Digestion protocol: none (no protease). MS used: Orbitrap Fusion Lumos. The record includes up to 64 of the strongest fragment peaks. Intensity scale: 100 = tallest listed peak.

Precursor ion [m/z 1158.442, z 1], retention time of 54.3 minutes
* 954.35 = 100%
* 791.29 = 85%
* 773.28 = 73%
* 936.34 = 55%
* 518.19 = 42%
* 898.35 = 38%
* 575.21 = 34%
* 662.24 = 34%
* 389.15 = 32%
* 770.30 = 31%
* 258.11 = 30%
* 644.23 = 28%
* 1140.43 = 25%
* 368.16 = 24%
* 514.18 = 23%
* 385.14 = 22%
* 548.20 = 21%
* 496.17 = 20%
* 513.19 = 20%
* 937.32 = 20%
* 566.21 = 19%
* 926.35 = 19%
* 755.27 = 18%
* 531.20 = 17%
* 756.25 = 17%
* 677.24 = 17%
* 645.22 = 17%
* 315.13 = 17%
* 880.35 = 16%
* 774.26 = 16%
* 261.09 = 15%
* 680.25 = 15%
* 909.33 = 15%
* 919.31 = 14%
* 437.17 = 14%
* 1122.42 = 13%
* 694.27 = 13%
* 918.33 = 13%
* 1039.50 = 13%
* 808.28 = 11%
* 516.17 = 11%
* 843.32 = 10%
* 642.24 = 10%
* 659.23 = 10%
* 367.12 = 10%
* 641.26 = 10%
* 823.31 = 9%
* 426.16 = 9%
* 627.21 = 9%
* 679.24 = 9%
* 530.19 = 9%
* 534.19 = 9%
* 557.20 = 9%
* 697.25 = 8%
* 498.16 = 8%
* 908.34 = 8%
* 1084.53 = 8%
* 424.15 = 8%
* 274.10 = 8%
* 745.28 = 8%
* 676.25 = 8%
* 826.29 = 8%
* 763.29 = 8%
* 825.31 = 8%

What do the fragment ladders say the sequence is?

Precursor m/z = 1158.442, charge = 1+, neutral mass = 1157.435 Da.

From the C-terminus, the y series, with water plus one proton (19.018) as its origin:
y2 368.16: +349.14 = a gap (could be W + Y, in either order)
y(n) 641.26: +273.10 = a gap (could be S + W, in either order)
y(n) 770.30: +129.04 = E
y(n) 898.35: +128.05 = Q
Last y ion to whole peptide (MH+): 260.09 = a gap (could be E + M, in either order)

b ions: N-terminus first, starting mass one proton (1.007):
b2 261.09: +260.08 = a gap (could be E + M, in either order)
b3 389.15: +128.06 = Q
b4 518.19: +129.04 = E
b5 575.21: +57.02 = G
b6 662.24: +87.03 = S
b7 791.29: +129.05 = E
b8 954.35: +163.06 = Y
Spacing between the final b ion and MH+ minus water: 186.08 = W

What the steps support is [260.08]QEGSEYW; they leave the rest open.

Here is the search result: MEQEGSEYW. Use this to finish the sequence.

ME accounts for the 260.08 gap (calc. 260.083).
The whole peptide comes to 1157.434 Da, against 1157.435 measured.

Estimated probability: 99%
Peaks accounted for: 954.35 b8, 791.29 b7, 773.28 b7-H2O, 936.34 b8-H2O, 518.19 b4, 898.35 y7, 575.21 b5, 662.24 b6, 389.15 b3, 770.30 y6, 258.11 int. EQ, 644.23 b6-H2O, 1140.43 p-H2O, 368.16 y2, 937.32 b8-NH3, 926.35 a8, 645.22 b6-NH3, 315.13 int. QEG, 880.35 y7-H2O, 774.26 b7-NH3, 261.09 b2, 437.17 int. GSEY, 641.26 y5, 557.20 b5-H2O, 274.10 int. EGS, 763.29 a7